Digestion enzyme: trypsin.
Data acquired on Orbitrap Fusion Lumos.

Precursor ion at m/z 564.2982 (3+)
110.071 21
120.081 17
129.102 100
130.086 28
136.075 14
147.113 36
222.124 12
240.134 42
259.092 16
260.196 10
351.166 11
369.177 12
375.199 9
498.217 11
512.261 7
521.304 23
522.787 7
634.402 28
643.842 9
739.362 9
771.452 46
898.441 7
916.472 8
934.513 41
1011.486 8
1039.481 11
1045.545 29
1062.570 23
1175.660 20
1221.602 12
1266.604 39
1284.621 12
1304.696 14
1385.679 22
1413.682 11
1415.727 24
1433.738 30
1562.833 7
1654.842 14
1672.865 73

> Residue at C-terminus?
That is lysine (K).

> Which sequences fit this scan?
EKEEIQYHLNFLK [0.99]

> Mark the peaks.
110.071 Imm-H, 120.081 Imm-F, 129.102 y1-H2O+, 130.086 y1-NH3+, 136.075 Imm-Y, 147.113 y1+, 240.134 b2-H2O+, 259.092 internal-EE, 260.196 y2+, 369.177 b3-H2O+, 375.199 internal-LNF, 498.217 b4-H2O+, 512.261 internal-HLNF, 521.304 y4+, 643.842 y10-H2O++, 739.362 b6-H2O+, 771.452 y6+, 934.513 y7+, 1039.481 b8-H2O+, 1045.545 y8-NH3+, 1062.570 y8+, 1175.660 y9+, 1266.604 b10-H2O+, 1284.621 b10+, 1304.696 y10+, 1413.682 b11-H2O+, 1415.727 y11-H2O+, 1433.738 y11+